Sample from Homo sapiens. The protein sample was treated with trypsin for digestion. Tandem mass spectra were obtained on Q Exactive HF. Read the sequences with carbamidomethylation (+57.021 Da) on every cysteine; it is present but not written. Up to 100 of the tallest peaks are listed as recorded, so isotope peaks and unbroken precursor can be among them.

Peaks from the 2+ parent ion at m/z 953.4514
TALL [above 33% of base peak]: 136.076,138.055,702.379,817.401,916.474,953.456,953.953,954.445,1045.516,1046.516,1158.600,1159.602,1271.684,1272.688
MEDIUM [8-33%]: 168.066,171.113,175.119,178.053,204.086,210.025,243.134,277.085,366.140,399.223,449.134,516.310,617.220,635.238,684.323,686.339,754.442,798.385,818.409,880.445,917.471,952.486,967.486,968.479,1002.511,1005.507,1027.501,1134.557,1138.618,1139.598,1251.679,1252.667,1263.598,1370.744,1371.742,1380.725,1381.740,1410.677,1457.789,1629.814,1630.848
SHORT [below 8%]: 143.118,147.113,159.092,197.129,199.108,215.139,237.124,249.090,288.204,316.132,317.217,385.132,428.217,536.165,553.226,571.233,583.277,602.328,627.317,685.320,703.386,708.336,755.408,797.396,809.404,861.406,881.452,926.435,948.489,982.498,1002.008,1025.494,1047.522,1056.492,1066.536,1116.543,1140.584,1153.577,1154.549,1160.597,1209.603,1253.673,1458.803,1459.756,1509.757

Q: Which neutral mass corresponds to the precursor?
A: 1904.888 Da = 2 × (m/z − 1.00728).

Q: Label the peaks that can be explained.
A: {"953.456": "prec++", "1271.684": "y11+", "1158.600": "y10+", "953.953": "prec++ 13C", "1045.516": "y9+", "702.379": "y6+", "1272.688": "y11+ 13C", "916.474": "y8+", "817.401": "y7+", "1159.602": "y10+ 13C", "1046.516": "y9+ 13C", "175.119": "y1+", "1457.789": "y13+", "449.134": "b4+", "1370.744": "y12+", "243.134": "internal LE", "1629.814": "y15+", "277.085": "b2+", "917.471": "y8+ 13C", "818.409": "y7+ 13C", "684.323": "b7-CH4SO+", "1371.742": "y12+ 13C", "617.220": "b6-H2O+", "635.238": "b6+", "1027.501": "y9-H2O+", "516.310": "y4+", "1458.803": "y13+ 13C", "703.386": "y6+ 13C", "215.139": "internal LE-CO", "536.165": "b5+", "1140.584": "y10-H2O+", "249.090": "a2+", "288.204": "y2+", "1160.597": "y10+ 13C2", "385.132": "b4-CH4SO+", "571.233": "b6-CH4SO+", "861.406": "b8+", "685.320": "b7-CH4SO+ 13C", "1047.522": "y9+ 13C2"}

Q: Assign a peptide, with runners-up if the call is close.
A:
1. M(+15.99)EGDSVLLEVDGEEVLR | 0.90